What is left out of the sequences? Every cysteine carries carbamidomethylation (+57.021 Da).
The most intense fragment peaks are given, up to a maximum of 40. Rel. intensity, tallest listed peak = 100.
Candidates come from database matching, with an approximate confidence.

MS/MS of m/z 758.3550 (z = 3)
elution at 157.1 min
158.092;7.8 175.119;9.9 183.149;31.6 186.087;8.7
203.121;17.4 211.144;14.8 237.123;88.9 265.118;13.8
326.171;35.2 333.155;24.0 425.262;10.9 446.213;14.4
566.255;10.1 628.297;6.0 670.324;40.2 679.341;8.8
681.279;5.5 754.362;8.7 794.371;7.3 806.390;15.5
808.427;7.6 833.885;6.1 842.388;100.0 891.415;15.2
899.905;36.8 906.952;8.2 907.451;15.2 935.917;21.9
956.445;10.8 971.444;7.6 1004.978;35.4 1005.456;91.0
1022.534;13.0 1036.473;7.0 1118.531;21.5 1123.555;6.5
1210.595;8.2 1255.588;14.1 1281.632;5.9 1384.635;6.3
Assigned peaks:
175.119  y1
670.324  y5
842.388  y7
1005.456  y8
1118.531  y9
1255.588  y10
628.297  y10^2+
1384.635  y11
899.905  y15^2+
956.445  y16^2+
1004.978  y17^2+
265.118  b2
158.092  y1-17
833.885  y14-17^2+
237.123  a2
183.149  PL-28 internal
211.144  PL internal
326.171  PLD internal
566.255  PTTEH internal
679.341  PTTEHI internal
Proposed peptide: TYPLDPTTEHIYGDNFFSR (0.99)
Theoretical neutral mass: 2272.0437 Da
Taxon: Homo sapiens
Observed mass: 2272.043 Da

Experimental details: The sample originates from Homo sapiens. The sample: material: peripheral blood mononuclear cell nuclear extract; treatment: none (nuclear proteome); extract: nuclear extract, FASP digest; method: label-free, SAX fractionation; fraction: SAX pH 3. Frag. method: HCD.